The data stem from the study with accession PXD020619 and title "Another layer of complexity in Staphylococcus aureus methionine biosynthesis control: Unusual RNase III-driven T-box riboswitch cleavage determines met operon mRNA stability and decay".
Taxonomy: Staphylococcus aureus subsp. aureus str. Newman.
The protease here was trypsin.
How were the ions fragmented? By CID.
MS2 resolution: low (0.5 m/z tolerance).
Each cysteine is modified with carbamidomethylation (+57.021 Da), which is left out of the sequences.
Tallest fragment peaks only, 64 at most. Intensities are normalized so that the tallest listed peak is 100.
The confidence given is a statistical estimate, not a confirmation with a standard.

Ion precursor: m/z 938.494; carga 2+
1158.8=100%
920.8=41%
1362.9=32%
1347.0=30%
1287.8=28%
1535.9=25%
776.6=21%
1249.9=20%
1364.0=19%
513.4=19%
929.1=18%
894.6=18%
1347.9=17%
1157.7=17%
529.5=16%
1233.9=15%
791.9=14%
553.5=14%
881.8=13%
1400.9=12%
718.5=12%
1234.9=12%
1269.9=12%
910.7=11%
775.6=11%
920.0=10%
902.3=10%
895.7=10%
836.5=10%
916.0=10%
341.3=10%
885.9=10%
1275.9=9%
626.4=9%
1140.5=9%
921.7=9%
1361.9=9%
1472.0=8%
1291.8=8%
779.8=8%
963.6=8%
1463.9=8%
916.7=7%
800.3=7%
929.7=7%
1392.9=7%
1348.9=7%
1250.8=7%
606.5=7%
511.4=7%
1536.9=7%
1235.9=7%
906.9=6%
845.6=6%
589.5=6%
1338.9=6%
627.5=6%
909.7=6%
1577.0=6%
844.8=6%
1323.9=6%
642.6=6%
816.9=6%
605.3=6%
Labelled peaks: 341.3 = y2+, 553.5 = y4+, 776.6 = y6+, 1158.8 = y10+, 1287.8 = y11+, 1400.9 = y12+, 1472.0 = y13+, 589.5 = b5+, 718.5 = b6+, 1323.9 = b12+, 1535.9 = b14+, 1269.9 = y11-H2O+, 910.7 = b8-H2O+, 1392.9 = a13+, 929.7 = parent-H2O++, 1536.9 = b14+ iso1
Best hit: LYQALEPLGDSK(+8.01)PDWK(+8.01)
Est. probability: 0.99
Molecular formula: C74[13C]12H130N16[15N]4O26 | Calculated mass: 1874.9749 Da | Bonds covered: 7 of 15 | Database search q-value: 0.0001 | Species: Staphylococcus aureus | Measured neutral mass: 1874.973 Da | Stretches of unproven order: L1-Q3, P7-D10, S11-K12, P13-D14, W15-K16